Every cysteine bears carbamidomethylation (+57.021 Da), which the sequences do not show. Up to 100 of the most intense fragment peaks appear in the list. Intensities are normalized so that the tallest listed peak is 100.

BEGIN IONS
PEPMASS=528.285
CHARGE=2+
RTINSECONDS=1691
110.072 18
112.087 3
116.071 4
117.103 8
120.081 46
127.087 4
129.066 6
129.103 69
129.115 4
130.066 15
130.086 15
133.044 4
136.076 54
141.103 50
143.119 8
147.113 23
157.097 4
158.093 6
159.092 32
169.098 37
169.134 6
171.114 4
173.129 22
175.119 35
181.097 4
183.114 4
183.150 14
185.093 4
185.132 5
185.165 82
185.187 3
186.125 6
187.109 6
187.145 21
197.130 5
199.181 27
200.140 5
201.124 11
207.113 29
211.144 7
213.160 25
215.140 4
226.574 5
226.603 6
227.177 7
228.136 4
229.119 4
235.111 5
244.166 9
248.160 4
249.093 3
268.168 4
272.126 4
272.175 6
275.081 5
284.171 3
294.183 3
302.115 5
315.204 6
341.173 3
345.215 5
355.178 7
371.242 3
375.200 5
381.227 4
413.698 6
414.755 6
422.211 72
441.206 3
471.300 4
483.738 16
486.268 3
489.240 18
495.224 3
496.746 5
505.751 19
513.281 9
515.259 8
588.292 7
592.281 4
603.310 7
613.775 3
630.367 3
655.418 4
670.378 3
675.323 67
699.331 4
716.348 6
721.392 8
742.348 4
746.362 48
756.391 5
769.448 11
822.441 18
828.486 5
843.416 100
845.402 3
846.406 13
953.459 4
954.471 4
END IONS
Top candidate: IVPAWNAER
Confidence: 99%
Elemental formula: C48H74N14O13 | Calculated monoisotopic mass: 1054.5560 Da | Share of listed intensity explained: 38% | Backbone bonds with an ion: 6 of 8 | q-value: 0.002 | Stretches of unproven order: I1-V2, A7-E8
Annotation:
mz,ion
175.119,y1
375.200,y3
489.240,y4
675.323,y5
746.362,y6
843.416,y7
422.211,y7 2+
213.160,b2
158.093,y1-NH3
413.698,y7-NH3 2+
185.165,a2
268.168,int VPA
355.178,int PAW
112.087,Imm-R-NH3
129.115,Imm-R
159.092,Imm-W

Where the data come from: Sample: Arabidopsis thaliana. Experimental condition: strain: Col-0; genotype: wild type; treatment: 15N metabolic labelling. Proteolysis was carried out with trypsin. Mass spectrometer: Orbitrap Exploris 240. Fragmentation method: HCD.